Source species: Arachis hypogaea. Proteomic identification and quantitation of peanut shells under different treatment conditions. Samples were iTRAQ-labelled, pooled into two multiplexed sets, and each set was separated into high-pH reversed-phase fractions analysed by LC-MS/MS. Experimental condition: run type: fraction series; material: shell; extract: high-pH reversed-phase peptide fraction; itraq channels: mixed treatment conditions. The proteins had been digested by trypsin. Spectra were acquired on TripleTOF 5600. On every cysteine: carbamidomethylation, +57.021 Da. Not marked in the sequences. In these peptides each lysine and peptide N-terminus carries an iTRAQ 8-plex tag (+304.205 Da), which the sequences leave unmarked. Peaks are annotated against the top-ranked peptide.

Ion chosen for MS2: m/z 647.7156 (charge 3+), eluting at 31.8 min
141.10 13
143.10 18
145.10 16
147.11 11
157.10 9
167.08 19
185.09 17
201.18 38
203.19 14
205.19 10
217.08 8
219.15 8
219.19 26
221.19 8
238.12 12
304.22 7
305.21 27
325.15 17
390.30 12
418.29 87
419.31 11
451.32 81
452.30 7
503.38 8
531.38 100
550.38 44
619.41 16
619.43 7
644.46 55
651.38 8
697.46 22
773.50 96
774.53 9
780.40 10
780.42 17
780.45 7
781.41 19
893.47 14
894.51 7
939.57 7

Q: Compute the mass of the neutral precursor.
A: (m/z − 1.00728) × 3 = 1940.125 Da.

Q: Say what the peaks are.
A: 451.32 y1+ +K, 550.38 y2+ +V, 697.46 y3+ +F, 418.29 b1+ +L, 531.38 b2+ +I, 644.46 b3+ +L, 773.50 b4+ +E, 939.57 b6-H2O+, 390.30 a1+, 503.38 a2+, 167.08 PS-H2O internal, 185.09 PS internal, 217.08 SE internal, 305.21 cleaved tag

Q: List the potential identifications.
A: LILEPSASEFVK
Posterior probability: 99%

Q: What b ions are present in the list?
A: b1, b2, b3 and b4.

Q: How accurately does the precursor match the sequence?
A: Against the calculated m/z of 647.7221, the error is -10.0 ppm.

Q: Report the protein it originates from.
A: Methylglutaconyl-CoA hydratase (Ahy_Scaffold1g107081, A0A444WUL5), residues 55 to 66 (other genes whose proteins hold it: 1).

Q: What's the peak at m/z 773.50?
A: That peak, m/z 773.50, is b4+: the first 4 residues (LILE), charge 1+.